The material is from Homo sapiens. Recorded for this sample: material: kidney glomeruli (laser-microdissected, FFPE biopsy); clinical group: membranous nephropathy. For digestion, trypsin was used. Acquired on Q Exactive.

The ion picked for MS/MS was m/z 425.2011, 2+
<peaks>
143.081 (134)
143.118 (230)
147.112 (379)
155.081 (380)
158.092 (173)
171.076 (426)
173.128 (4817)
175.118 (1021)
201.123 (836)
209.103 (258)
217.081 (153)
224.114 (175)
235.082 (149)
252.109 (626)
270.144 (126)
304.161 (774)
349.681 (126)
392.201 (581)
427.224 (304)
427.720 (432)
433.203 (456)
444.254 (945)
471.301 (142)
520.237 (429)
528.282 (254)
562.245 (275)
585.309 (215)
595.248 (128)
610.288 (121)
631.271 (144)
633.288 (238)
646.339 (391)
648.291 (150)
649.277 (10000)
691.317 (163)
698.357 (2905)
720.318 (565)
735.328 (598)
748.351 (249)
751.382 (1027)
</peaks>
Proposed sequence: TVSEEER (prob. 99%)
Modifications: none; Theoretical neutral mass: 848.3876 Da; Precursor error: +0.1 ppm; Explained intensity: 60%; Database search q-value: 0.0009; Precursor neutral mass: 848.388 Da
Assignments: 175.118 [y1] | 304.161 [y2] | 433.203 [y3] | 562.245 [y4] | 649.277 [y5] | 748.351 [y6] | 201.123 [b2] | 158.092 [y1-17] | 631.271 [y5-18] | 270.144 [b3-18] | 173.128 [a2] | 217.081 [int SE]